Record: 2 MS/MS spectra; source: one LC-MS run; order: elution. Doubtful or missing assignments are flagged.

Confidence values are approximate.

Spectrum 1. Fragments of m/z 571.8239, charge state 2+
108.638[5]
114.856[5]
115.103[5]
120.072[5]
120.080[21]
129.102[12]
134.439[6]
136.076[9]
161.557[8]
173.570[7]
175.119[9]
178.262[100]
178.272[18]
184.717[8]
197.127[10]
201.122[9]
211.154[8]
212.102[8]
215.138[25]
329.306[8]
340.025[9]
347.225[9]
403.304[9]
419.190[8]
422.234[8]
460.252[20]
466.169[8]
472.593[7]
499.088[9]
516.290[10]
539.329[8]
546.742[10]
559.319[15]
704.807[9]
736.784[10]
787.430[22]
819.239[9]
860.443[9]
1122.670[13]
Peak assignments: no ion series assigned
Best match: not identified
Observed mass: 1141.633 Da

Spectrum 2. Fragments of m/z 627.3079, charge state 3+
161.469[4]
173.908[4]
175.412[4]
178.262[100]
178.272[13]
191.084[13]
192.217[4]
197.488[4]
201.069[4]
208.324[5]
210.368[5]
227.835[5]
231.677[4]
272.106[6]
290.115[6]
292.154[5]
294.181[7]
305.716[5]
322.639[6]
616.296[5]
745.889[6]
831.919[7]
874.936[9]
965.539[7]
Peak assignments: no ion series assigned
Best match: no confident match
Observed mass: 1878.902 Da

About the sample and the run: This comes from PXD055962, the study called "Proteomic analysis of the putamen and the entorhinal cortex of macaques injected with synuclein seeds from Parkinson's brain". Sample conditions: organism: Papio (baboon). Peptides were produced with trypsin as the protease. The instrument was Orbitrap Fusion Lumos, and the fragmentation method was HCD.